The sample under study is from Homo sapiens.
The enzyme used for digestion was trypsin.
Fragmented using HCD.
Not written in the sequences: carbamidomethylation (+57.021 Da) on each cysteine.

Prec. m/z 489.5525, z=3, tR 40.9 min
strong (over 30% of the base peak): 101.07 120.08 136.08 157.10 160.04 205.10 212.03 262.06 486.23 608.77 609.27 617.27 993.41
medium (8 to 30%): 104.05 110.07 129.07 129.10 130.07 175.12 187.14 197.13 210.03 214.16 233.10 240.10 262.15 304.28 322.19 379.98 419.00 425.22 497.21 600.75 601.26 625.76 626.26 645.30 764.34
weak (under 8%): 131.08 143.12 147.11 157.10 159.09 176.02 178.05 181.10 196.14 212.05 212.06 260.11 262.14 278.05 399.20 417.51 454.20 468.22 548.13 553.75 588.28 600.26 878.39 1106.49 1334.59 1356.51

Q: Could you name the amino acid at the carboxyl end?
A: Lysine, i.e. K.

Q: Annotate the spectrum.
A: 147.11 = y1, 262.14 = y2, 399.20 = y3, 486.23 = y4, 617.27 = y5, 764.34 = y6, 878.39 = y7, 993.41 = y8, 497.21 = y8^2+, 1106.49 = y9, 553.75 = y9^2+, 233.10 = b2, 129.10 = y1-H2O, 468.22 = y4-H2O, 608.77 = y10-H2O^2+, 609.27 = y10-NH3^2+, 205.10 = a2, 101.07 = immonium Q, 104.05 = immonium M, 110.07 = immonium H, 120.08 = immonium F

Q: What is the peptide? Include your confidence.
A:
1. TMQIDNFMSHDK, probability 0.99

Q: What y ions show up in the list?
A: y1, y2, y3, y4, y5, y6, y7, y8 and y9.